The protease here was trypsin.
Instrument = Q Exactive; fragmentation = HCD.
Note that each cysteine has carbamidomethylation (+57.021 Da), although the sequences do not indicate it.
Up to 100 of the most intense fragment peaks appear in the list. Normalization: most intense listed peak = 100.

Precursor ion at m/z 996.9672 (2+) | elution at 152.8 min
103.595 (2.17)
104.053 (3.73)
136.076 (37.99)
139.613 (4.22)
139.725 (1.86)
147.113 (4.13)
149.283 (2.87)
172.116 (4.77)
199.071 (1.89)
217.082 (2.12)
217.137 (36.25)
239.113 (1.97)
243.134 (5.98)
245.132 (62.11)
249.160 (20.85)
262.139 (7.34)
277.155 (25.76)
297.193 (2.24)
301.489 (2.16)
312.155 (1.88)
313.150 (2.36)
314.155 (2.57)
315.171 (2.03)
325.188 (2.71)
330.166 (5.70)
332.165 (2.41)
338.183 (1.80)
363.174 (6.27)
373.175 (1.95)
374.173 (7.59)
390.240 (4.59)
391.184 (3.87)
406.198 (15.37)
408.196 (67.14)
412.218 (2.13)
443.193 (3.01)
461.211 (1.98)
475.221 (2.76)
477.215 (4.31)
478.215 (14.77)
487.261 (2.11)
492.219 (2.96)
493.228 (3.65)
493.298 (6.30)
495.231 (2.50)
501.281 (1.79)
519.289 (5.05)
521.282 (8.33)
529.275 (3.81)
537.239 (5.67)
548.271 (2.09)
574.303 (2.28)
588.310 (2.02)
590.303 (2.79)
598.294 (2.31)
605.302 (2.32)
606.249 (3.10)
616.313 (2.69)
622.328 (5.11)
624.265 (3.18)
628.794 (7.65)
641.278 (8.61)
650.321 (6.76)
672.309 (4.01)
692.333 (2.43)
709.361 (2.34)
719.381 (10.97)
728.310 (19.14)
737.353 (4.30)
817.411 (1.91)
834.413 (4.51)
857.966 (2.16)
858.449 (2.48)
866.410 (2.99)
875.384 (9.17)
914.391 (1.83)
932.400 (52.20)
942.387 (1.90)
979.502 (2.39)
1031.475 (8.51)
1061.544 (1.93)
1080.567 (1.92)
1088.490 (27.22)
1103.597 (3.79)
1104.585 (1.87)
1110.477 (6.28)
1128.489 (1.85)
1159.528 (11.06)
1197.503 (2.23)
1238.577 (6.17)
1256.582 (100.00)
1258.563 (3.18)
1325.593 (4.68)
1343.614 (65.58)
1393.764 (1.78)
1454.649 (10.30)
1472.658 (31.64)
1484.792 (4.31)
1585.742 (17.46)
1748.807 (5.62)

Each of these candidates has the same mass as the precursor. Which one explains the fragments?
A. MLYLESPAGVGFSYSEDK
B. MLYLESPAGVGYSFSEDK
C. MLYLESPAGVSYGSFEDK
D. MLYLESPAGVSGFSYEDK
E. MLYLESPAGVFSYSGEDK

Answer: A

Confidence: confident, 99%
Ion assignments: 104.05 immonium M, 136.08 immonium Y, 147.11 y1, 199.07 int ES-H2O, 217.08 int ES, 217.14 a2, 243.13 int LE, 245.13 b2, 249.16 int LY-CO, 262.14 y2, 277.16 int LY, 312.16 int LES-H2O, 313.15 int SPAG, 325.19 int PAGV, 330.17 int LES, 373.18 y3-H2O, 390.24 int LYL, 391.18 y3, 406.20 int YLE, 408.20 b3, 478.22 y4, 493.23 int YLES, 521.28 b4, 529.28 int PAGVGF, 622.33 a5, 628.79 y12++, 641.28 y5, 650.32 b5, 672.31 y13++, 709.36 a6, 728.31 y6, 737.35 b6, 834.41 b7, 875.38 y7, 914.39 y8-H2O, 932.40 y8, 1031.48 y9, 1061.54 b10, 1088.49 y10, 1159.53 y11, 1238.58 y12-H2O, 1256.58 y12, 1325.59 y13-H2O, 1343.61 y13, 1454.65 y14-H2O, 1472.66 y14, 1585.74 y15, 1748.81 y16